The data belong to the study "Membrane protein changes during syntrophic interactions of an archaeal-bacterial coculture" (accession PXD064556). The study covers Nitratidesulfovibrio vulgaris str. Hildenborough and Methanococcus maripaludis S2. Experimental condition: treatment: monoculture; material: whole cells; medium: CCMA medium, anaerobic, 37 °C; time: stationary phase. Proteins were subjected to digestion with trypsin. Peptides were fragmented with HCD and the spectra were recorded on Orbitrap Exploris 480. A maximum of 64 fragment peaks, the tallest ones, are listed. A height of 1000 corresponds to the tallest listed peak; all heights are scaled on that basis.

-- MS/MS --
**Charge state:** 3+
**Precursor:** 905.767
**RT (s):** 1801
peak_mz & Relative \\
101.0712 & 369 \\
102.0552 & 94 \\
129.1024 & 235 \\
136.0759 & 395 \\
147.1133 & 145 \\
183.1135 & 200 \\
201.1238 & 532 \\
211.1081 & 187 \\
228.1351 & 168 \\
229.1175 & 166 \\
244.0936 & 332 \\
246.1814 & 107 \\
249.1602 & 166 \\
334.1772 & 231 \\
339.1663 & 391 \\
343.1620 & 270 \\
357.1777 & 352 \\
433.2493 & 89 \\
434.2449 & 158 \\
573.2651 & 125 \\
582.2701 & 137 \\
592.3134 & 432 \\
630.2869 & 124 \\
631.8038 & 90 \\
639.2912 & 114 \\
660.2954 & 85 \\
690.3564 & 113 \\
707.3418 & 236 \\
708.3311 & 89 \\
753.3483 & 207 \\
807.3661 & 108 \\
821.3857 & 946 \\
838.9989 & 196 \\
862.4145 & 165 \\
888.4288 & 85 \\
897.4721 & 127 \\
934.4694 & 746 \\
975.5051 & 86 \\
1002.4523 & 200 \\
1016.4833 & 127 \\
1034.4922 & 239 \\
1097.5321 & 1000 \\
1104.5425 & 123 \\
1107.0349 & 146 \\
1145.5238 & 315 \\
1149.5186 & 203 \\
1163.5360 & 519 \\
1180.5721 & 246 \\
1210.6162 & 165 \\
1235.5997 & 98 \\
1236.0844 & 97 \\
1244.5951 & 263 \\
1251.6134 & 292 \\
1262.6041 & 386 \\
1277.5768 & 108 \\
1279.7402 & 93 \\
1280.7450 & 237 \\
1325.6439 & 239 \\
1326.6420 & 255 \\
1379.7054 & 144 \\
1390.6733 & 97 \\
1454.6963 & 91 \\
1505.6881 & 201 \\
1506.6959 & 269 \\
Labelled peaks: {"y1 +K": 147.1133, "y2 +V": 246.1814, "y4 +GM": 434.2449, "y6 +GT": 592.3134, "y7 +D": 707.3418, "y8 +N": 821.3857, "y9 +I": 934.4694, "y10 +Y": 1097.5321, "y11 +I": 1210.6162, "y12 +D": 1325.6439, "b2 +EV": 229.1175, "b3 +Q": 357.1777, "b7": 862.4145, "b9 +TA": 1034.4922, "b10 +E": 1163.5360, "b10^2": 582.2701, "b11 +V": 1262.6041, "b11^2": 631.8038, "b12 +Q": 1390.6733, "b13 +D": 1505.6881, "b13^2": 753.3483, "y1-H2O": 129.1024, "b2-H2O": 211.1081, "b3-H2O": 339.1663, "b5-H2O": 573.2651, "b9-H2O": 1016.4833, "b10-H2O": 1145.5238, "b11-H2O": 1244.5951, "a1": 102.0552, "a2": 201.1238, "int(VQ)": 228.1351, "int(QD)": 244.0936, "int(VQD)": 343.1620, "imm(Q)": 101.0712, "imm(Y)": 136.0759, "y12 13C": 1326.6420, "b13 13C": 1506.6959}
Candidates, best first:
#1 EVQFSDRTAEVQDIYINDGTGMVK (prob. 0.45)
#2 EVQFSDRTAEVQDIYLNDGTGMVK (prob. 0.45)
Neutral mass: 2714.279 Da
Probably mixed in: AVYVKFEISQELEEK (2+, m/z 906.47): b3 334.1772, y8 975.5051, y9 1104.5425, y10 1251.6134, y11 1379.7054